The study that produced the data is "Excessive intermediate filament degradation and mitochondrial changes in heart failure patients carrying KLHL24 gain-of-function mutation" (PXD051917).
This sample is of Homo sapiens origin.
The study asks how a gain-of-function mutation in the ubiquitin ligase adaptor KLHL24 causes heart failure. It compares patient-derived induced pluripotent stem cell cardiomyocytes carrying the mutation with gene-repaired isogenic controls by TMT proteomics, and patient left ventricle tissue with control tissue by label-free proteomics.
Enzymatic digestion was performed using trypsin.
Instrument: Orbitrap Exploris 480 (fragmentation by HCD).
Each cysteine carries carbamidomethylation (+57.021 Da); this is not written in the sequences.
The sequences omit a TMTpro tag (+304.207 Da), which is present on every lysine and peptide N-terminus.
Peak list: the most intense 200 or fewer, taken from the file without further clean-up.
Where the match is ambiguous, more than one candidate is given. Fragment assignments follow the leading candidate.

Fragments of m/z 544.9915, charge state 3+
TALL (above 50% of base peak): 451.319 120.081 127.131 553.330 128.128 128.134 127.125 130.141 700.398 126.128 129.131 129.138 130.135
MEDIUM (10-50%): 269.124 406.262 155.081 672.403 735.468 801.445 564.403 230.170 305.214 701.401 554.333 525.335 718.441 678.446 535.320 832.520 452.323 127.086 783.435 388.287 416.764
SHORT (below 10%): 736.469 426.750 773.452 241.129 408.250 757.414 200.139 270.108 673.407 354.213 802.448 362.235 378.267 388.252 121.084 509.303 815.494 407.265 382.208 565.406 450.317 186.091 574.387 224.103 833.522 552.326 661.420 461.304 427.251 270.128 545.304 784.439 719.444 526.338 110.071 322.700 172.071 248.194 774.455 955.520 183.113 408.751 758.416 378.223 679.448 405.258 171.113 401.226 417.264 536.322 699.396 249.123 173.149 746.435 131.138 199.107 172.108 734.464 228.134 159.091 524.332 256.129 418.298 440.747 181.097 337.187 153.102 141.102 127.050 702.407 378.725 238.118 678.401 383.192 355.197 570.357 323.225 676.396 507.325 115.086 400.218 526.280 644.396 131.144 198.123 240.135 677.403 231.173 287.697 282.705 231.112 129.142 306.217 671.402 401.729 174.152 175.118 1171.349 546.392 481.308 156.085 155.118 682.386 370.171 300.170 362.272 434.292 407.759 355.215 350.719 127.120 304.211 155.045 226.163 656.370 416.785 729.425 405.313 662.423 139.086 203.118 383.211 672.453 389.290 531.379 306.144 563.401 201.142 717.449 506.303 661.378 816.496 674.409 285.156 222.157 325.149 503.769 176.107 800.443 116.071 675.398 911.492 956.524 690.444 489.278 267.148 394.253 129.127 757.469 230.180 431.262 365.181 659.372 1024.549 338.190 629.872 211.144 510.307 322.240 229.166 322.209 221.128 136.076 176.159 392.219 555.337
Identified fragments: y(1) at 451.32, y(1)(2+) at 226.16, y(2) at 564.40, y(2)(2+) at 282.71, y(3) at 678.45, y(4) at 735.47, y(5) at 832.52, y(5)(2+) at 416.76, b(1) at 406.26, b(2) at 553.33, b(3) at 700.40, b(4) at 801.45, b(6) at 955.52, y(1)-NH3 at 434.29, y(2)-H2O at 546.39, y(3)-NH3 at 661.42, y(4)-NH3 at 718.44, y(5)-NH3 at 815.49, y(5)-NH3(2+) at 408.25, b(2)-H2O at 535.32, b(3)-H2O at 682.39, b(4)-H2O at 783.44, a(1) at 378.27, a(2) at 525.34, a(3) at 672.40, a(4) at 773.45, internal PG-CO at 127.09, internal PG at 155.08, internal TP-CO at 171.11, internal GN at 172.07, internal TP-H2O at 181.10, internal TP at 199.11, internal NL-CO at 200.14, internal FT-CO at 221.13, internal NL at 228.13, internal FT-H2O at 231.11, internal TPG-H2O at 238.12, internal FT at 249.12, internal TPG at 256.13, internal PGN at 269.12, internal GNL at 285.16, internal TPGN at 370.17, internal PGNL at 382.21, imm F at 120.08, cleaved tag at 305.21, reporter ion at 126.13, reporter ion at 127.12, reporter ion at 127.13, reporter ion at 127.13, reporter ion at 128.13, reporter ion at 128.13, reporter ion at 129.13, reporter ion at 129.13, reporter ion at 129.14, reporter ion at 129.14, reporter ion at 130.14, reporter ion at 130.14, reporter ion at 131.14, reporter ion at 131.14, imm F iso1 at 121.08, internal PG iso1 at 156.09, internal NL-CO iso1 at 201.14, internal PGN iso1 at 270.13, cleaved tag iso1 at 306.22, internal PGNL iso1 at 383.21, b(1) iso1 at 407.27, y(5)-NH3(2+) iso1 at 408.75, y(5)(2+) iso1 at 417.26, y(1) iso1 at 452.32, a(2) iso1 at 526.34, b(2)-H2O iso1 at 536.32, b(2) iso1 at 554.33, b(2) iso2 at 555.34, y(2) iso1 at 565.41, y(3)-NH3 iso1 at 662.42, a(3) iso1 at 673.41, a(3) iso2 at 674.41, y(3) iso1 at 679.45, b(3) iso1 at 701.40, b(3) iso2 at 702.41, y(4)-NH3 iso1 at 719.44, y(4) iso1 at 736.47, a(4) iso1 at 774.46, b(4)-H2O iso1 at 784.44, b(4) iso1 at 802.45, y(5)-NH3 iso1 at 816.50, y(5) iso1 at 833.52, b(6) iso1 at 956.52
Assignment: TFFTPGNLK
Conf.: secure
PTMs: only the fixed ones; Calculated mass: 1631.9532 Da; Matched intensity: 86%; Cleavages seen: 8 of 8; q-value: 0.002; Organism: Homo sapiens; Precursor neutral mass: 1631.953 Da; Order not shown by the fragments: none